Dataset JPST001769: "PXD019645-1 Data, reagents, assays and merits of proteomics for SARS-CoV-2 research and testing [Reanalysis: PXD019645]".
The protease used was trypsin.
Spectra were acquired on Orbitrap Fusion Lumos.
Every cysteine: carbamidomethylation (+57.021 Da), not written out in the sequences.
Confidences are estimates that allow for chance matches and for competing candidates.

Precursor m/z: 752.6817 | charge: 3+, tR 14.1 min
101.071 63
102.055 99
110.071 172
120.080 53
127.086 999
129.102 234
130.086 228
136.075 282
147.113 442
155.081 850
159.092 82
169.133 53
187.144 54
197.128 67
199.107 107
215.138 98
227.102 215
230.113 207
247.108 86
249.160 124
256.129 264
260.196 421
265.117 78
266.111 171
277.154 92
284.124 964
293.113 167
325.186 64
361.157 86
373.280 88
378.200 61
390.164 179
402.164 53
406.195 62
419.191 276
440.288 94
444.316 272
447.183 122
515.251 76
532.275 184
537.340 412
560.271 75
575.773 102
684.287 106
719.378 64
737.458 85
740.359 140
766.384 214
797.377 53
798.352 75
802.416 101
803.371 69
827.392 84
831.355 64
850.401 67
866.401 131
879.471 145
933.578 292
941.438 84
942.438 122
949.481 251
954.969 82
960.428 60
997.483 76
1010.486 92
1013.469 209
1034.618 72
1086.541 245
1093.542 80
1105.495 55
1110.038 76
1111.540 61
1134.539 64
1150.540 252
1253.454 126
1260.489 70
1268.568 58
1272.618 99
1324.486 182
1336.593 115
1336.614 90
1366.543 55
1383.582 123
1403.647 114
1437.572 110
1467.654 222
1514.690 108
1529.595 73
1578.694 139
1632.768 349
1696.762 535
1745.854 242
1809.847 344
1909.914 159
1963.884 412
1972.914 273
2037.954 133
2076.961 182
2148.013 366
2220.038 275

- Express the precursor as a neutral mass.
  The neutral mass is 2255.023 Da, from (m/z − 1.00728) × 3.

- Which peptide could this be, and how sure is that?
  GPEYLTQMWHFM[Oxidation]CDALIK
Match probability: 99%
Other possibilities: n/a

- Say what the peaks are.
  147.113: y1, 260.196: y2, 373.280: y3, 187.144: y3^2, 444.316: y4, 719.378: y6, 866.401: y7, 1013.469: y8, 1150.540: y9, 575.773: y9^2, 1336.614: y10, 1467.654: y11, 798.352: y12^2, 1696.762: y13, 1809.847: y14, 1972.914: y15, 155.081: b2, 284.124: b3, 447.183: b4, 560.271: b5, 129.102: y1-H2O, 130.086: y1-NH3, 802.416: y7-CH4SO, 949.481: y8-CH4SO, 1086.541: y9-CH4SO, 1272.618: y10-CH4SO, 1578.694: y12-NH3, 1632.768: y13-CH4SO, 1745.854: y14-CH4SO, 2037.954: y16-CH4SO, 266.111: b3-H2O, 127.086: a2, 256.129: a3, 419.191: a4, 532.275: a5, 197.128: int LT-H2O, 199.107: int PE-CO, 215.138: int LT, 227.102: int PE, 230.113: int TQ, 249.160: int YL-CO, 265.117: int EY-CO, 277.154: int YL, 293.113: int EY, 378.200: int YLT, 390.164: int PEY, 406.195: int EYL, 101.071: immonium Q, 102.055: immonium E, 110.071: immonium H, 120.080: immonium F, 136.075: immonium Y, 159.092: immonium W

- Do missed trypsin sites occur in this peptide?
  None.